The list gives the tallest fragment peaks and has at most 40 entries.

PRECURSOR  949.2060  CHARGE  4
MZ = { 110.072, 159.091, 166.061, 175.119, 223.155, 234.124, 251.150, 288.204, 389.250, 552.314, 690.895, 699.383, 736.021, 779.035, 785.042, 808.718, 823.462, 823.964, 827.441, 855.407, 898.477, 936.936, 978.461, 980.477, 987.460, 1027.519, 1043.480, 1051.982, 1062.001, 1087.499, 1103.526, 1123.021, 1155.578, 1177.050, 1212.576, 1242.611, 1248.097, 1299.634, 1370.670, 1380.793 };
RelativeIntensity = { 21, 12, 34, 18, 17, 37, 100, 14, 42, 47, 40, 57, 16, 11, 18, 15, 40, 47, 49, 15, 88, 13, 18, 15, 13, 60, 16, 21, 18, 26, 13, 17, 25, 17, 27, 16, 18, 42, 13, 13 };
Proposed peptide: IHPYFHIGSNALNHTEQYTEAAGSQEAQFYTLR - almost certain, 99%
Mods: none
Precursor mass error: +0.7 ppm
Matched intensity: 66%
Cleavages seen: 16 of 32
Taxon: Homo sapiens
Neutral mass: 3792.795 Da
Order not shown by the fragments: I1-H2, P3-Q17, T19-E20
Assignments:
y1 175.119
y2 288.204
y3 389.250
y4 552.314
y5 699.383
y6 827.441
y7 898.477
y8 1027.519
y9 1155.578
y10 1242.611
y11 1299.634
y12 1370.670
b2 251.150
b17^2 980.477
b18^2 1062.001
b20^2 1177.050
b20^3 785.042
b21^2 1212.576
b21^3 808.718
b22^2 1248.097
b19-18^2 1103.526
a2 223.155
immonium H 110.072

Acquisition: Derived from Homo sapiens. The technique used to fragment the peptides was HCD.